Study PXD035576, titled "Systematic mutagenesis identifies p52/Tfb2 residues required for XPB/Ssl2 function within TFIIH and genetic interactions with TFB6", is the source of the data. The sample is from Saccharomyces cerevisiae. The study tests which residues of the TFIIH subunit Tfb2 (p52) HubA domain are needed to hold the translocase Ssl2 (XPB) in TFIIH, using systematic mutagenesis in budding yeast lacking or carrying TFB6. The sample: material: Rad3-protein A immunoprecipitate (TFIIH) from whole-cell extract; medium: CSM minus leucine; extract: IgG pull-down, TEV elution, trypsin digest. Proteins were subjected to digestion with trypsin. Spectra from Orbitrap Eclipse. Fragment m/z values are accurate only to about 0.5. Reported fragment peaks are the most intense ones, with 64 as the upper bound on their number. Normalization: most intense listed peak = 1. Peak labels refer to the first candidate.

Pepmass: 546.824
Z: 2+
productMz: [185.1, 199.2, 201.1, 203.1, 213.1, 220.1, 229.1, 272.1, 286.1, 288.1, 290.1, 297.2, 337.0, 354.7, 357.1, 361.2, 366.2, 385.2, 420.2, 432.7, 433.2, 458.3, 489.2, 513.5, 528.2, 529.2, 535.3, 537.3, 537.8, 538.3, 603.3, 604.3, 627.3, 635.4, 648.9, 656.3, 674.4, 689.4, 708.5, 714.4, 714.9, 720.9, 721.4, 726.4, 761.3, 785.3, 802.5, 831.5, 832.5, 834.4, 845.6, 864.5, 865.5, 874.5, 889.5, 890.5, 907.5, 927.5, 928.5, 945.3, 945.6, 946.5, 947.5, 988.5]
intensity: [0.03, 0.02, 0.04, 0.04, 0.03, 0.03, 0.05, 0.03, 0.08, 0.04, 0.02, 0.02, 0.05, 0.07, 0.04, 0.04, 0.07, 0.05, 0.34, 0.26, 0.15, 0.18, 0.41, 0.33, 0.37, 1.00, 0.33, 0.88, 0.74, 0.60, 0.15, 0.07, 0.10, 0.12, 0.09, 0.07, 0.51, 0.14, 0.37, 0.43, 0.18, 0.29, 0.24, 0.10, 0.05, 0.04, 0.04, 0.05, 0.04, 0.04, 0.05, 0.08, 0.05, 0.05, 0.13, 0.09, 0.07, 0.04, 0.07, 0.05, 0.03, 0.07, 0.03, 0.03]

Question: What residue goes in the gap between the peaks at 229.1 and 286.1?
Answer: That is a gap of 57.0, so it matches glycine (G) (residue mass 57.0).

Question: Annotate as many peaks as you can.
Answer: 361.2 [y3], 458.3 [y4], 708.5 [y6], 864.5 [y8], 432.7 [y8^2], 489.2 [y9^2], 229.1 [b2], 286.1 [b3], 385.2 [b4], 635.4 [b6], 845.6 [b8], 946.5 [b9], 714.4 [b7-H2O], 928.5 [b9-H2O], 201.1 [a2], 357.1 [a4], 537.3 [p-H2O^2], 865.5 [y8 13C], 947.5 [b9 13C]

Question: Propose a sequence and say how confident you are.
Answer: DLGVHLPLTK
Posterior probability: 99%

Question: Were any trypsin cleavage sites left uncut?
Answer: None.

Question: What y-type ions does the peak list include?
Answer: y3, y4, y6, y8 and y9.

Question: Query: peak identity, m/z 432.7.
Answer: The identity of the m/z 432.7 peak is y8^2: the last 8 residues (GVHLPLTK), charge 2+.

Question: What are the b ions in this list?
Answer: b2, b3, b4, b6, b8 and b9.